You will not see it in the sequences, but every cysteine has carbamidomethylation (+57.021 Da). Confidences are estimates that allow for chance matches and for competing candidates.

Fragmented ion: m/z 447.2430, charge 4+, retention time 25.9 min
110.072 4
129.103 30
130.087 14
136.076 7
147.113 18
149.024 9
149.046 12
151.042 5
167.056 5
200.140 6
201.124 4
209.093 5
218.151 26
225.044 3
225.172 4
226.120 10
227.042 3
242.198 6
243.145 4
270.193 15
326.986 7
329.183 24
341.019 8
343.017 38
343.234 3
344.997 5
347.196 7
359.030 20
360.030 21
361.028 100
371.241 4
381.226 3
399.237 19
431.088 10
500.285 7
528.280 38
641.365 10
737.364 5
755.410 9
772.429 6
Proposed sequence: RIEELNKTANGNVEAK
Est. probability: 0.99
Calculated monoisotopic mass: 1784.9381 Da
Share of listed intensity explained: 45%
Annotated peaks:
110.072 4 ?
129.103 30 y1-H2O
130.087 14 y1-NH3
136.076 7 ?
147.113 18 y1
149.024 9 ?
149.046 12 ?
151.042 5 ?
167.056 5 ?
200.140 6 y2-H2O
201.124 4 y2-NH3
209.093 5 ?
218.151 26 y2
225.044 3 ?
225.172 4 ?
226.120 10 ?
227.042 3 ?
242.198 6 a2
243.145 4 ?
270.193 15 b2
326.986 7 ?
329.183 24 y3-H2O
341.019 8 ?
343.017 38 ?
343.234 3 ?
344.997 5 ?
347.196 7 y3
359.030 20 ?
360.030 21 ?
361.028 100 ?
371.241 4 a3
381.226 3 b3-H2O
399.237 19 b3
431.088 10 ?
500.285 7 a4
528.280 38 b4
641.365 10 b5
737.364 5 ?
755.410 9 b6
772.429 6 ?

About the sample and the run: Sample origin: Homo sapiens. The digesting enzyme was trypsin. Precursors were fragmented using HCD.